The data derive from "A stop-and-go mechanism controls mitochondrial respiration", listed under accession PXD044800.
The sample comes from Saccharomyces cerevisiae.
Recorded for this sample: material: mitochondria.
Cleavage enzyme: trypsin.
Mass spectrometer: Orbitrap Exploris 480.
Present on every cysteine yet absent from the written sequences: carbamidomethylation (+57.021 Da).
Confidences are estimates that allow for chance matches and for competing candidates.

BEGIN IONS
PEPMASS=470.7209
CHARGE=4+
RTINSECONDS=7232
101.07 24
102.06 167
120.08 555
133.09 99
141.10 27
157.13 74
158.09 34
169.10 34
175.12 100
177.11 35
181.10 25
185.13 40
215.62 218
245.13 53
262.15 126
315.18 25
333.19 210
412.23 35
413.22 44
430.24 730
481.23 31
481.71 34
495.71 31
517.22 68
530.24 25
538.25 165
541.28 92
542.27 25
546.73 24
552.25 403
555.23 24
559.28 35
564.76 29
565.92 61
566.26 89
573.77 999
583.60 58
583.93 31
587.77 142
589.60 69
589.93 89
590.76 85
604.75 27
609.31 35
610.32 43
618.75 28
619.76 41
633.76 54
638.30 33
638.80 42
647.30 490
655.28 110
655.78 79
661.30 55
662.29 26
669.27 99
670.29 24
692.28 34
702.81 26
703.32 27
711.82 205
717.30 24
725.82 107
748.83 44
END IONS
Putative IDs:
1. LAAQIFGSYNAFEPASR plus a calcium ion in place of two protons (+37.947 Da), site not determined (strong, 90%)
Protein: Cytochrome b-c1 complex subunit 1, mitochondrial (COR1, P07256) | Protein's organism: Saccharomyces cerevisiae | Neutral mass: 1878.854 Da
Ions assigned: 175.12 is y1 | 262.15 is y2 | 333.19 is y3 | 430.24 is y4 | 215.62 is y4++ | 546.73 is y9++ | 618.75 is y11++ | 692.28 is y12++ | 748.83 is y13++ | 185.13 is b2 | 158.09 is y1-NH3 | 245.13 is y2-NH3 | 315.18 is y3-H2O | 412.23 is y4-H2O | 413.22 is y4-NH3 | 157.13 is a2 | 101.07 is immonium Q | 120.08 is immonium F